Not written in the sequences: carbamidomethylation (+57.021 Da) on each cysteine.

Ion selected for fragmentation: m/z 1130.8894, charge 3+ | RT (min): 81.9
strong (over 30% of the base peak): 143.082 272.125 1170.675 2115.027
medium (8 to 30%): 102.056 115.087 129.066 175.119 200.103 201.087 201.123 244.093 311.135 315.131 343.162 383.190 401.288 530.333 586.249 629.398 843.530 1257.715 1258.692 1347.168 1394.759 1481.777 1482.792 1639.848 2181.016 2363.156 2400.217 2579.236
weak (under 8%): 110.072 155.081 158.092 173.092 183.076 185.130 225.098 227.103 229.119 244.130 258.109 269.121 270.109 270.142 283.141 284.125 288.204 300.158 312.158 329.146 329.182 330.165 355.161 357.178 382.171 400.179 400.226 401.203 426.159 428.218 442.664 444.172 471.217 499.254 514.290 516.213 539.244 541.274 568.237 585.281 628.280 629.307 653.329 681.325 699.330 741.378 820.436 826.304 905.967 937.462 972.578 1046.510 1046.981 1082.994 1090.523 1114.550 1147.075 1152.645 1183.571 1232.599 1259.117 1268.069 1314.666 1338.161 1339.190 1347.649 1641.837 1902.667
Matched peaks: y1 175.12, y2 288.20, y3 401.29, y4 530.33, y5 629.40, y7 843.53, y8 972.58, y10 1170.68, y11 1257.72, y12 1394.76, y13 1481.78, y15 1639.85, y15²⁺ 820.44, y17²⁺ 937.46, y19²⁺ 1046.51, y22 2363.16, y23²⁺ 1232.60, y24 2579.24, b2 143.08, b3 272.13, b4 343.16, b5 400.18, b6 471.22, b7 586.25, b8 699.33, y1-NH3 158.09, y23-CH4SO 2400.22, y25-NH3²⁺ 1338.16, b5-H2O 382.17, b7-H2O 568.24, b8-H2O 681.33, a2 115.09, a3 244.13, internal AG 129.07, internal TA-H2O 155.08, internal TA 173.09, internal AE-H2O 183.08, internal AI 185.13, internal AGA 200.10, internal AE 201.09, internal IS 201.12, internal SH 225.10, internal DI 229.12, internal GAD 244.09, internal EAG 258.11, internal ADI 300.16, internal LDT-H2O 312.16, internal AGAD 315.13, internal AEAG 329.15, internal LDT 330.17, internal GADI 357.18, internal LDTA 401.20, Imm-E 102.06, Imm-H 110.07, y13 M+1 1482.79
Top candidate: AAEAGADILDTAISSMSM(ox)GTSHSPTETIVEILR (confidence 75%) / AAEAGADILDTAISSM(ox)SMGTSHSPTETIVEILR (confidence 20%)
Localization is not certain.

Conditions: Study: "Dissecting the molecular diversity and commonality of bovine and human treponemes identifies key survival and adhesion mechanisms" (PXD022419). Experimental condition: material: cell pellet. Digested with trypsin. These spectra were measured on Q Exactive.